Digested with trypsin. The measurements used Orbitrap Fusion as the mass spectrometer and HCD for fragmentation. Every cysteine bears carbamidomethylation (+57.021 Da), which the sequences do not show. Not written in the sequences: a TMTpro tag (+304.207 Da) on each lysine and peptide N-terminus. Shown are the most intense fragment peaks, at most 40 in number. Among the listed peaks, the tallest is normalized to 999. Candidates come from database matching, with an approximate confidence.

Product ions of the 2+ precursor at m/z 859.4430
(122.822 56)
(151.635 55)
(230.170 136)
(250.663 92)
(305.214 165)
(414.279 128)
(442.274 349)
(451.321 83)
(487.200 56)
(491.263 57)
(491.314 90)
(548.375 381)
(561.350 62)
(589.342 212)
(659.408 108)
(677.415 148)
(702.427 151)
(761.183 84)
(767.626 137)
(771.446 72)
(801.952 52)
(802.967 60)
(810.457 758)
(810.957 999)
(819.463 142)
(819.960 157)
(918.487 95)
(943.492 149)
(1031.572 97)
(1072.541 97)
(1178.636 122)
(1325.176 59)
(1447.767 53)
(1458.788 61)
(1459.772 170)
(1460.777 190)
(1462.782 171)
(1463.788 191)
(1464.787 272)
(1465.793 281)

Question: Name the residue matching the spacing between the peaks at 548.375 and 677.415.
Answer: They sit 129.040 apart, and that matches glutamate (E) (residue mass 129.043).

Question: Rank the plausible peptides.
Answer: HFIS(ph)GDEPK
Assignment confidence: 0.99

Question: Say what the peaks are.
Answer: intact tag 305.214; a1 414.279; b1 442.274; y1 451.321; y2 548.375; a2 561.350; b2 589.342; y3-H2O 659.408; y3 677.415; b3 702.427; b4-H3PO4 771.446; prec-H3PO4++ 810.457; prec-H3PO4++ M+1 810.957; y6-H3PO4 918.487; b6-H3PO4 943.492; y7-H3PO4 1031.572; b7-H3PO4 1072.541; y8-H3PO4 1178.636

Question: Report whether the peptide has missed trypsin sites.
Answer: There are none.